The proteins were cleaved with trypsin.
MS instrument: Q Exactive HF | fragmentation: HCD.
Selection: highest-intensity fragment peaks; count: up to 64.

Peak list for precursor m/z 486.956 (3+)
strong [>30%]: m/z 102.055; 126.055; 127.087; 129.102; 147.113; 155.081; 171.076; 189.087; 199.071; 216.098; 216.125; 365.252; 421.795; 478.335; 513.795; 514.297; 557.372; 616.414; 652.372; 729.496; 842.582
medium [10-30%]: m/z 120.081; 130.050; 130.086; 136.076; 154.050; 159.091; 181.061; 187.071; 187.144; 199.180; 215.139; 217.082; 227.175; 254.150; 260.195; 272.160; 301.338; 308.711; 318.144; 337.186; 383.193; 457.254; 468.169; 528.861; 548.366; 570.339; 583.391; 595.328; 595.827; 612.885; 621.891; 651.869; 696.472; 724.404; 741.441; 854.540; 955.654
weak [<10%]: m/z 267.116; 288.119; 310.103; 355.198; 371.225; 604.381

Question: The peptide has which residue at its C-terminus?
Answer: Lysine [K].

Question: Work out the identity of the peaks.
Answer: 147.113 y1 +K | 260.195 y2 +I | 187.144 y3++ +L | 616.414 y5 +SR | 308.711 y5++ | 729.496 y6 +L | 365.252 y6++ | 842.582 y7 +L | 421.795 y7++ | 478.335 y8++ +L | 528.861 y9++ +T | 557.372 y10++ +G | 621.891 y11++ +E | 217.082 b2 +ES | 129.102 y1-H2O | 130.086 y1-NH3 | 548.366 y10-H2O++ | 612.885 y11-H2O++ | 199.071 b2-H2O | 102.055 a1 | 189.087 a2 | 187.071 int. EG | 199.180 int. LL-CO | 215.139 int. TL | 227.175 int. LL | 254.150 int. GTL-H2O | 272.160 int. GTL | 288.119 int. EGT

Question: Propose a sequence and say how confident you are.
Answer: ESEGTLLLSRLIK 0.99